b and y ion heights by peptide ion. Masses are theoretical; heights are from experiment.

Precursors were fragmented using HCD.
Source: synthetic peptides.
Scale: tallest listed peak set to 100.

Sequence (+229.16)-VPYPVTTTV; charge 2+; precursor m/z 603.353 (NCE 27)
118.086 / 3.0 [y(1)]
219.134 / 67.0 [y(2)]
320.182 / 13.0 [y(3)]
329.239 / 23.0 [b(1)]
421.229 / 10.0 [y(4)]
589.355 / 85.0 [b(3)]
617.350 / 7.0 [y(6)]
785.476 / 100.0 [b(5)]
877.467 / 3.0 [y(8)]
886.524 / 53.0 [b(6)]
987.571 / 30.0 [b(7)]

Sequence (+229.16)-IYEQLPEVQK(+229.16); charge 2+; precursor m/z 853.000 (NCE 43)
343.254 / 100.0 [b(1)]
376.276 / 49.0 [y(1)]
504.334 / 31.0 [y(2)]
506.318 / 39.0 [b(2)]
600.345 / 2.0 [y(8)²⁺]
603.403 / 19.0 [y(3)]
635.360 / 63.0 [b(3)]
732.445 / 4.0 [y(4)]
763.419 / 54.0 [b(4)]
829.498 / 37.0 [y(5)]
876.503 / 13.0 [b(5)]
942.582 / 4.0 [y(6)]
1102.598 / 3.0 [b(7)]

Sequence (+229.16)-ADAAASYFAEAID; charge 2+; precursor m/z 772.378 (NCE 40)
247.129 / 7.0 [y(2)]
301.207 / 6.0 [b(1)]
416.234 / 20.0 [b(2)]
487.271 / 18.0 [b(3)]
558.308 / 34.0 [b(4)]
629.346 / 46.0 [b(5)]
716.378 / 100.0 [b(6)]
879.441 / 95.0 [b(7)]
1026.509 / 19.0 [b(8)]
1097.547 / 6.0 [b(9)]
1226.589 / 3.0 [b(10)]

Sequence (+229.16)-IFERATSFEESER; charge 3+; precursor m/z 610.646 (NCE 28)
175.119 / 100.0 [y(1)]
304.162 / 3.0 [y(2)]
343.254 / 15.0 [b(1)]
388.237 / 42.0 [b(4)²⁺]
391.194 / 50.0 [y(3)]
423.755 / 5.0 [b(5)²⁺]
474.279 / 6.0 [b(6)²⁺]
490.323 / 9.0 [b(2)]
517.795 / 7.0 [b(7)²⁺]
520.236 / 32.0 [y(4)]
606.286 / 45.0 [y(10)²⁺]
619.365 / 28.0 [b(3)]
649.279 / 25.0 [y(5)]
655.851 / 66.0 [b(9)²⁺]
720.372 / 80.0 [b(10)²⁺]
744.342 / 20.0 [y(12)²⁺]
763.888 / 26.0 [b(11)²⁺]
796.347 / 19.0 [y(6)]
828.409 / 89.0 [b(12)²⁺]
883.379 / 17.0 [y(7)]
984.427 / 9.0 [y(8)]
1055.464 / 11.0 [y(9)]

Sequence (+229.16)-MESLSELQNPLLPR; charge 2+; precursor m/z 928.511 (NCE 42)
175.119 / 38.0 [y(1)]
272.172 / 77.0 [y(2)]
361.211 / 60.0 [b(1)]
385.256 / 18.0 [y(3)]
490.253 / 71.0 [b(2)]
498.340 / 4.0 [y(4)]
577.285 / 61.0 [b(3)]
595.393 / 48.0 [y(5)]
690.369 / 43.0 [b(4)]
709.436 / 14.0 [y(6)]
777.401 / 36.0 [b(5)]
837.494 / 9.0 [y(7)]
906.444 / 100.0 [b(6)]
950.578 / 23.0 [y(8)]
1019.528 / 36.0 [b(7)]
1079.621 / 6.0 [y(9)]
1147.587 / 18.0 [b(8)]
1166.653 / 14.0 [y(10)]
1261.630 / 18.0 [b(9)]
1279.737 / 6.0 [y(11)]
1366.769 / 14.0 [y(12)]
1471.766 / 2.0 [b(11)]
1495.812 / 9.0 [y(13)]
1681.903 / 4.0 [b(13)]

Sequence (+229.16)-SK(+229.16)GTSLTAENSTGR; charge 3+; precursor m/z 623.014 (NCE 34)
516.826 / 50.0 [b(6)²⁺]
567.350 / 100.0 [b(7)²⁺]
602.869 / 50.0 [b(8)²⁺]
667.390 / 100.0 [b(9)²⁺]

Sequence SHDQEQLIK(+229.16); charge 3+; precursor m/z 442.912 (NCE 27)
225.098 / 12.0 [b(2)]
245.184 / 5.0 [y(2)²⁺]
299.117 / 6.0 [b(5)²⁺]
340.125 / 7.0 [b(3)]
363.146 / 3.0 [b(6)²⁺]
376.276 / 100.0 [y(1)]
468.184 / 15.0 [b(4)]
489.360 / 73.0 [y(2)]
597.226 / 20.0 [b(5)]
602.444 / 20.0 [y(3)]
725.285 / 31.0 [b(6)]
838.369 / 9.0 [b(7)]

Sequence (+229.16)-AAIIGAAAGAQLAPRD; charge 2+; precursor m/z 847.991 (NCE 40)
301.207 / 55.0 [b(1)]
372.244 / 100.0 [b(2)]
387.199 / 16.0 [y(3)]
458.236 / 8.0 [y(4)]
485.328 / 58.0 [b(3)]
571.320 / 5.0 [y(5)]
598.413 / 18.0 [b(4)]
655.434 / 16.0 [b(5)]
699.378 / 2.0 [y(6)]
726.471 / 16.0 [b(6)]
770.416 / 3.0 [y(7)]
797.508 / 11.0 [b(7)]
827.437 / 5.0 [y(8)]
868.545 / 6.0 [b(8)]
898.474 / 5.0 [y(9)]
925.567 / 6.0 [b(9)]
969.511 / 7.0 [y(10)]
996.604 / 6.0 [b(10)]
1040.548 / 5.0 [y(11)]
1097.570 / 25.0 [y(12)]
1124.662 / 4.0 [b(11)]
1210.654 / 20.0 [y(13)]
1237.747 / 1.0 [b(12)]
1323.738 / 8.0 [y(14)]
1394.775 / 10.0 [y(15)]

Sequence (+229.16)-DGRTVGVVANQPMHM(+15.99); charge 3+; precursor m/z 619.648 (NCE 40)
166.053 / 13.0 [y(1)]
279.664 / 3.0 [b(3)²⁺]
303.112 / 29.0 [y(2)]
330.187 / 2.0 [b(4)²⁺]
345.197 / 9.0 [b(1)]
379.722 / 1.0 [b(5)²⁺]
402.219 / 1.0 [b(2)]
408.232 / 6.0 [b(6)²⁺]
434.153 / 1.0 [y(3)]
457.766 / 29.0 [b(7)²⁺]
507.301 / 45.0 [b(8)²⁺]
531.205 / 5.0 [y(4)]
542.819 / 51.0 [b(9)²⁺]
558.320 / 1.0 [b(3)]
599.841 / 88.0 [b(10)²⁺]
663.870 / 100.0 [b(11)²⁺]
712.396 / 12.0 [b(12)²⁺]
777.917 / 6.0 [b(13)²⁺]
815.457 / 1.0 [b(6)]
914.526 / 4.0 [b(7)]
1013.594 / 2.0 [b(8)]
1084.631 / 3.0 [b(9)]
1198.674 / 7.0 [b(10)]
1326.733 / 3.0 [b(11)]

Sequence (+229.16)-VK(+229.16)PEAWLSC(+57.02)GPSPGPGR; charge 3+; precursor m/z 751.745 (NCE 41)
175.119 / 21.0 [y(1)]
232.140 / 2.0 [y(2)]
242.137 / 4.0 [y(5)²⁺]
329.193 / 13.0 [y(3)]
329.239 / 38.0 [b(1)]
343.752 / 24.0 [b(2)²⁺]
386.215 / 10.0 [y(4)]
392.278 / 3.0 [b(3)²⁺]
456.800 / 100.0 [b(4)²⁺]
483.267 / 51.0 [y(5)]
492.318 / 71.0 [b(5)²⁺]
570.299 / 9.0 [y(6)]
585.358 / 49.0 [b(6)²⁺]
641.900 / 18.0 [b(7)²⁺]
667.352 / 24.0 [y(7)]
685.416 / 7.0 [b(8)²⁺]
686.497 / 27.0 [b(2)]
724.374 / 34.0 [y(8)]
765.431 / 2.0 [b(9)²⁺]
793.942 / 4.0 [b(10)²⁺]
842.468 / 1.0 [b(11)²⁺]
884.404 / 20.0 [y(9)]
912.592 / 15.0 [b(4)]
962.999 / 4.0 [y(16)²⁺]
971.436 / 45.0 [y(10)]
983.629 / 16.0 [b(5)]
1084.520 / 19.0 [y(11)]
1169.708 / 5.0 [b(6)]
1270.600 / 7.0 [y(12)]
1282.792 / 2.0 [b(7)]
1341.637 / 8.0 [y(13)]
1470.679 / 2.0 [y(14)]
1567.732 / 14.0 [y(15)]